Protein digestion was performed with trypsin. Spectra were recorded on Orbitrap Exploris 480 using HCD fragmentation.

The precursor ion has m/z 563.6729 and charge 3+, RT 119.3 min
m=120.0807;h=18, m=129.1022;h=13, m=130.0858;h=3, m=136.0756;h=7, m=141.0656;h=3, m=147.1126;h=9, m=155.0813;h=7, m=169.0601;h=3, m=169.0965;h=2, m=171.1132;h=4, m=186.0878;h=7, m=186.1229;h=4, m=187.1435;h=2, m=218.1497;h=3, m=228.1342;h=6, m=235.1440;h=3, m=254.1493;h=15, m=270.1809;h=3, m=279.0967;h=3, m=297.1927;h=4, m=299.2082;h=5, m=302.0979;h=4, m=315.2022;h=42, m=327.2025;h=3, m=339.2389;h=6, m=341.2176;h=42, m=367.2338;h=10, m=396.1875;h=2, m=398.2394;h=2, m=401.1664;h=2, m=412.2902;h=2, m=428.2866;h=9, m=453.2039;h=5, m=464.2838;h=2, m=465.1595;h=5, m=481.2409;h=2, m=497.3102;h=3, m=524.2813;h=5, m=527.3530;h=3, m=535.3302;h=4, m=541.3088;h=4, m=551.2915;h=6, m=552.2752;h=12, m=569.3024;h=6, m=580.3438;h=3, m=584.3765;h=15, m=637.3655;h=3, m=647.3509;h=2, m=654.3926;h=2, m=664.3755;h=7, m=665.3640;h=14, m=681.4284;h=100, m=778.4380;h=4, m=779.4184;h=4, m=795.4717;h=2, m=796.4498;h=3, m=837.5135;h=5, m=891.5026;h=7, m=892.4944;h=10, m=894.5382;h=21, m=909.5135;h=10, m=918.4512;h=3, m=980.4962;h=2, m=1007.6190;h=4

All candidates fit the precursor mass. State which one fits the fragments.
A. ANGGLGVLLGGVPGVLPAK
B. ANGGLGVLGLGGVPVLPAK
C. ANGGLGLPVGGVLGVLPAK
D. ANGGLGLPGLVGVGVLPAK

A, ANGGLGVLLGGVPGVLPAK.

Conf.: very strong
Ions assigned: 129.1022 = y1-H2O+; 130.0858 = y1-NH3+; 147.1126 = y1+; 155.0813 = PG internal; 169.0601 = b2-NH3+; 169.0965 = PA internal; 171.1132 = GL internal; 186.0878 = b2+; 218.1497 = y2+; 228.1342 = GGL internal; 254.1493 = GVP internal; 270.1809 = LGV internal; 297.1927 = y3-H2O+; 315.2022 = y3+; 327.2025 = GLGV internal; 341.2176 = y7++; 367.2338 = PGVL internal; 396.1875 = b5-NH3+; 428.2866 = y4+; 453.2039 = b6-NH3+; 464.2838 = PGVLP internal; 527.3530 = y5+; 541.3088 = a7+; 551.2915 = b7-H2O+; 552.2752 = b7-NH3+; 569.3024 = b7+; 584.3765 = y6+; 664.3755 = b8-H2O+; 665.3640 = b8-NH3+; 681.4284 = y7+; 778.4380 = b9-NH3+; 795.4717 = b9+; 837.5135 = y9+; 891.5026 = b11-H2O+; 892.4944 = b11-NH3+; 894.5382 = y10+; 909.5135 = b11+; 1007.6190 = y11+